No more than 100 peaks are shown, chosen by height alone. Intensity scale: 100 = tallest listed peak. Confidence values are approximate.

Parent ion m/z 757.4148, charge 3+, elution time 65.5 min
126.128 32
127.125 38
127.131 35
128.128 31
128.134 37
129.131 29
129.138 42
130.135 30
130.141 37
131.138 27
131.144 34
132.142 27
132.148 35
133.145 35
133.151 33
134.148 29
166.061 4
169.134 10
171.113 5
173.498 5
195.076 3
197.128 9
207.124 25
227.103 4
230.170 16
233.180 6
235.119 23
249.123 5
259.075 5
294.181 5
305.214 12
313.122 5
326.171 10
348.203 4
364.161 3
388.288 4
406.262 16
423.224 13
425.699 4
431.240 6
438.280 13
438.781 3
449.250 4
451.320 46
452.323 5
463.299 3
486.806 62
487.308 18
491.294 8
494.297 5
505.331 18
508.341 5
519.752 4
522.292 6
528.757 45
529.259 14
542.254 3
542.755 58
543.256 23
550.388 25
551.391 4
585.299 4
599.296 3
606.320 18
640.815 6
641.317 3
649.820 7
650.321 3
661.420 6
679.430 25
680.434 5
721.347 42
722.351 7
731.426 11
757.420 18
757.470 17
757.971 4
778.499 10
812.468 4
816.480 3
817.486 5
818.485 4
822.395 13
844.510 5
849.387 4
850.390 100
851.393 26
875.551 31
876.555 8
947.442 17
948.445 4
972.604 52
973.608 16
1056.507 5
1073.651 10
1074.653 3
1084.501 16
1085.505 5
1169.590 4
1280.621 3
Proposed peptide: [TMTpro]-WDDEPHITPPVEVK[TMTpro] (prob. 99%)
Mods: a TMTpro tag on the N-terminus and a TMTpro tag on K14
Molecular formula: C92[13C]14H162N20[15N]4O30
Calculated mass: 2269.2240 Da
Intensity explained: 85%
Measured neutral mass: 2269.223 Da
Order taken from the database: none
Interpreted peaks:
* 451.320 = y1
* 550.388 = y2
* 679.430 = y3
* 778.499 = y4
* 875.551 = y5
* 438.280 = y5++
* 972.604 = y6
* 486.806 = y6++
* 1073.651 = y7
* 491.294 = b1
* 606.320 = b2
* 721.347 = b3
* 850.390 = b4
* 947.442 = b5
* 1084.501 = b6
* 542.755 = b6++
* 599.296 = b7++
* 649.820 = b8++
* 661.420 = y3-H2O
* 1280.621 = b8-H2O
* 640.815 = b8-H2O++
* 463.299 = a1
* 822.395 = a4
* 1056.507 = a6
* 757.420 = p+++
* 169.134 = PV-CO internal
* 197.128 = PV internal
* 207.124 = PH-CO internal
* 227.103 = EP internal
* 235.119 = PH internal
* 294.181 = PPV internal
* 326.171 = PVE internal
* 348.203 = PHI internal
* 364.161 = EPH internal
* 423.224 = PPVE internal
* 449.250 = PHIT internal
* 522.292 = PPVEV internal
* 305.214 = cleaved tag
* 126.128 = reporter
* 127.125 = reporter
* 127.131 = reporter
* 128.128 = reporter
* 128.134 = reporter
* 129.131 = reporter
* 129.138 = reporter
* 130.135 = reporter
* 130.141 = reporter
* 131.138 = reporter
* 131.144 = reporter
* 132.142 = reporter
* 132.148 = reporter
* 133.145 = reporter
* 133.151 = reporter
* 134.148 = reporter
* 438.781 = y5++ isotope
* 452.323 = y1 isotope
* 487.308 = y6++ isotope
* 543.256 = b6++ isotope
* 551.391 = y2 isotope
* 641.317 = b8-H2O++ isotope
* 650.321 = b8++ isotope
* 680.434 = y3 isotope
* 722.351 = b3 isotope
* 851.393 = b4 isotope
* 876.555 = y5 isotope
* 948.445 = b5 isotope
* 973.608 = y6 isotope
* 1074.653 = y7 isotope
* 1085.505 = b6 isotope

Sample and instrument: Material from Rattus norvegicus was analysed. The sample: material: whole brain. Protein cleavage by trypsin. For these measurements the instrument was Orbitrap Fusion and fragmentation was done by HCD.